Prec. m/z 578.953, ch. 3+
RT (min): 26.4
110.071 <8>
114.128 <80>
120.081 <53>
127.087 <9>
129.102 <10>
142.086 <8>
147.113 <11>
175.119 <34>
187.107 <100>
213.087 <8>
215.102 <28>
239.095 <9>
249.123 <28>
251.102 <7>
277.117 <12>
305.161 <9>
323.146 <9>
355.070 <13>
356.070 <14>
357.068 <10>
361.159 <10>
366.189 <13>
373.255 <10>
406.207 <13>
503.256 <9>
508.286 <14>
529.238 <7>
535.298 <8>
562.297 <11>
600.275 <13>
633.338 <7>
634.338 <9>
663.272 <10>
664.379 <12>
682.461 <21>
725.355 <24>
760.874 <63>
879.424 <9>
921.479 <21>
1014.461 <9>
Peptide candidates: {"DVAGAERN[Deamidated]GAEGVGLYR": 0.85}
Modifications: deamidation on N8
Explained intensity: 39%
Cleavages seen: 6 of 16
Neutral mass: 1733.837 Da
Peak identities: [(187.107, "a2"), (760.874, "y15^2"), (175.119, "y1"), (215.102, "b2"), (725.355, "y14^2"), (921.479, "y9"), (508.286, "y4"), (664.379, "y6")]

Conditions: The protease used was trypsin. Which instrument and fragmentation? Q Exactive and HCD.